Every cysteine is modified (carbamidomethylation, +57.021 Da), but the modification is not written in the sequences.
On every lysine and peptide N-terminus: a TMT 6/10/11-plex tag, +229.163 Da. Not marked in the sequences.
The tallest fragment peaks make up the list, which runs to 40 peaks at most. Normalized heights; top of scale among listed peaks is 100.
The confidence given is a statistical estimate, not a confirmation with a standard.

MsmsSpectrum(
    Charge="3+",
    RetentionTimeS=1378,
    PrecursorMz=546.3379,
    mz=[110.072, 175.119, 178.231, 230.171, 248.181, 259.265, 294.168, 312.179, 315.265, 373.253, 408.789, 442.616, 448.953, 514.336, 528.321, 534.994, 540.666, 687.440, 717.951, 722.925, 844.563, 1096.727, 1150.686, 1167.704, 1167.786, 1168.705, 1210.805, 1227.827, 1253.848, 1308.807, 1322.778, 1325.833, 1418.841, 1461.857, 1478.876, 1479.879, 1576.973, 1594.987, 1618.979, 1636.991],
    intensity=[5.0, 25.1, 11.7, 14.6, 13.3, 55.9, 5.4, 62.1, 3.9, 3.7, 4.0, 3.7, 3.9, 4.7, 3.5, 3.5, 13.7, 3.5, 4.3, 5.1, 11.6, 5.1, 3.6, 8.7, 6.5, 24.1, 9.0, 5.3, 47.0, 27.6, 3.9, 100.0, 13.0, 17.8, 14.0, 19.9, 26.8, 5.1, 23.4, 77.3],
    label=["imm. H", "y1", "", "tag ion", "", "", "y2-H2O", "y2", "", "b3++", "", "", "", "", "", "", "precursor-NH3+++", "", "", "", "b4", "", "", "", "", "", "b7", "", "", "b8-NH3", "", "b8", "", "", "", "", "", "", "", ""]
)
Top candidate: ASKVPLRDHR - secure, 99%
Theoretical neutral mass: 1635.9939 Da; Mass error: -1.2 ppm; Share of listed intensity explained: 40%; Cleavages seen: 5 of 9; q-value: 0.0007; Protein's organism: Bacillus subtilis; Observed mass: 1635.992 Da; Stretches of unproven order: A1-K3, P5-R7

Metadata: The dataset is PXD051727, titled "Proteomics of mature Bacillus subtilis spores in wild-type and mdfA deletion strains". The sample was sourced from Bacillus subtilis PY79. Conditions of this sample: strain: PY79; material: mature spores; extract: high pH reversed-phase peptide fraction; fraction: 7. The peptides result from digestion with trypsin. Spectrometer: Orbitrap Fusion.